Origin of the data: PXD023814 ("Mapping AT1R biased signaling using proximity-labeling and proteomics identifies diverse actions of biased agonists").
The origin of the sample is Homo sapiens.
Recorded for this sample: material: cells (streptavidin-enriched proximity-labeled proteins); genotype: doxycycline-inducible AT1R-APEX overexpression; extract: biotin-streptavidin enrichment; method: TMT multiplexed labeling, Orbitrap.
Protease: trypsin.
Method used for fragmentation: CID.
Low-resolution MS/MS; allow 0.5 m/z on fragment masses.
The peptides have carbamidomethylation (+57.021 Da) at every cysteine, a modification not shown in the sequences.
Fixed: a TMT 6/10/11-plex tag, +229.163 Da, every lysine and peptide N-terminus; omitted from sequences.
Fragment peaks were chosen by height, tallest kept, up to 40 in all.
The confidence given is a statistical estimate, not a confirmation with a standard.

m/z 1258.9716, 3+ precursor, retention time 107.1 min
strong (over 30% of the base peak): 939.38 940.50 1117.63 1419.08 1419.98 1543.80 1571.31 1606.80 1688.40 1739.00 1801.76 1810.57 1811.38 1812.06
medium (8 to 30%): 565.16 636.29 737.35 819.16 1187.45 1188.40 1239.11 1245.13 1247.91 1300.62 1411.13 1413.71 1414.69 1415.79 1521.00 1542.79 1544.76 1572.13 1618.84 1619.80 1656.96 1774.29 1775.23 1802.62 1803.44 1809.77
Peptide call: ATYATSDFTLLELNNAANPAFNLFWAGWDRR (probable, 90%)
Monoisotopic mass: 3773.8793 Da
Precursor mass error: +3.6 ppm
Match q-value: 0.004
Protein: Protease 1 (P15636)
Species: Achromobacter lyticus
Measured neutral mass: 3773.893 Da
Order taken from the database: A1-Y3, S6-D7, F8-T9, L13-A26, G27-R31
Fragment matches: 565.16 = b3, 636.29 = b4, 737.35 = b5, 939.38 = b7, 940.50 = b7 isotope, 1187.45 = b9, 1300.62 = b10, 1413.71 = b11, 1419.08 = y24 2+, 1542.79 = b12, 1543.80 = b26 2+, 1618.84 = y13-NH3